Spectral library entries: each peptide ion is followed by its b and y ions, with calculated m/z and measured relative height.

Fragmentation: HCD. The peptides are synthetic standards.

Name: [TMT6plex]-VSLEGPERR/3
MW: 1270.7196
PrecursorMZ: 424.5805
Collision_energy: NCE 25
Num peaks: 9
166.114 26 y2++
175.119 21 y1+
279.161 5 y4++
307.672 100 y5++
329.239 6 b1+
331.220 3 y2+
372.193 2 y6++
416.271 22 b2+
428.735 1 y7++

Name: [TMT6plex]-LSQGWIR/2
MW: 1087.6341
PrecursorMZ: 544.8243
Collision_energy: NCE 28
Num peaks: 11
175.119 100 y1+
288.203 6 y2+
343.254 31 b1+
430.286 8 b2+
531.304 11 y4+
558.345 17 b3+
615.366 47 b4+
659.362 8 y5+
746.394 42 y6+
801.446 81 b5+
914.530 44 b6+

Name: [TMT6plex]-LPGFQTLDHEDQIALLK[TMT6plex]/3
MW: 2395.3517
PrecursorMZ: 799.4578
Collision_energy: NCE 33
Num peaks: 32
343.254 63 b1+
376.276 48 y1+
489.360 47 y2+
497.328 4 b3+
602.444 42 y3+
619.840 31 b9++
644.397 7 b4+
648.380 23 y9++
673.481 100 y4+
684.361 44 b10++
705.893 6 y10++
741.875 65 b11++
762.435 2 y11++
772.456 10 b5+
786.565 29 y5+
805.904 98 b12++
812.959 2 y12++
862.446 39 b13++
873.503 8 b6+
897.965 32 b14++
914.624 15 y6+
950.523 1 y14++
954.507 11 b15++
986.587 8 b7+
1011.049 3 b16++
1027.560 25 y16++
1029.651 21 y7+
1101.614 24 b8+
1158.693 11 y8+
1238.673 1 b9+
1295.752 3 y9+
1410.779 2 y10+

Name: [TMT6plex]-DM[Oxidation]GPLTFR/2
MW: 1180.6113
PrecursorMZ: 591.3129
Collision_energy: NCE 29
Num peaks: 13
175.119 100 y1+
322.187 20 y2+
345.197 96 b1+
423.235 6 y3+
492.233 8 b2+
536.319 3 y4+
549.254 13 b3+
633.372 6 y5+
690.393 15 y6+
759.391 13 b5+
837.429 14 y7+
860.439 12 b6+
1007.507 8 b7+

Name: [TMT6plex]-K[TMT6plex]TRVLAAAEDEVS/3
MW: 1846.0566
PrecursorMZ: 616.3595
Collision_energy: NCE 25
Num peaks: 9
106.050 3 y1+
205.118 14 y2+
564.387 1 b6++
599.905 2 b7++
635.424 3 b8++
699.945 8 b9++
757.459 16 b10++
821.980 100 b11++
871.514 4 b12++